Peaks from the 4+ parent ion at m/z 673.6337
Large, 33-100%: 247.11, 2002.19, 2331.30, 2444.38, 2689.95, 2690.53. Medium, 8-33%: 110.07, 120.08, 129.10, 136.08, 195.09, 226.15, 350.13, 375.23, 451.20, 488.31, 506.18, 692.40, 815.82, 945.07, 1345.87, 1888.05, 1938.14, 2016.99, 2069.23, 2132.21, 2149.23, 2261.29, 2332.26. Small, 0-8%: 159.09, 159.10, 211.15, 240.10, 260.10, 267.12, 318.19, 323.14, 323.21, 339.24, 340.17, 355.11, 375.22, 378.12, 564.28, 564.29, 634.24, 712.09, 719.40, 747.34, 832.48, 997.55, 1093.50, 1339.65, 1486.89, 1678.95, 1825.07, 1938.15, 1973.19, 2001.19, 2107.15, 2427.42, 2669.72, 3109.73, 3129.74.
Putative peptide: LPKPPKPVSKMRM[+15.9949]ATPLLMQALPM (tentative); else LPKPPKPVSKM[+15.9949]RMATPLLMQALPM (tentative)
Too few site-determining ions to place the modification firmly.
Protein's organism: Homo sapiens
Observed mass: 2690.506 Da
Fragment matches under the best match: 211.15 [b2]; 247.11 [y2]; 323.21 [PKP internal]; 339.24 [b3]; 945.07 [b17 2+]; 1678.95 [b15]; 2002.19 [b18]; 2069.23 [b19-CH4SO]; 2261.29 [b20]; 2332.26 [b21]; 2427.42 [b22-H2O]

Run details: The sample is from Homo sapiens. Recorded for this sample: run type: fraction series; strain: IHW09093; material: HLA-homozygous B lymphoblastoid cells; medium: RPMI with 15% fetal bovine serum and sodium pyruvate; extract: HLA-DQ-bound peptides (SPVL3 antibody affinity eluate); fraction: RP-HPLC fraction 26. No digest: the peptides were measured without adding a protease. The instrument used was TripleTOF 5600.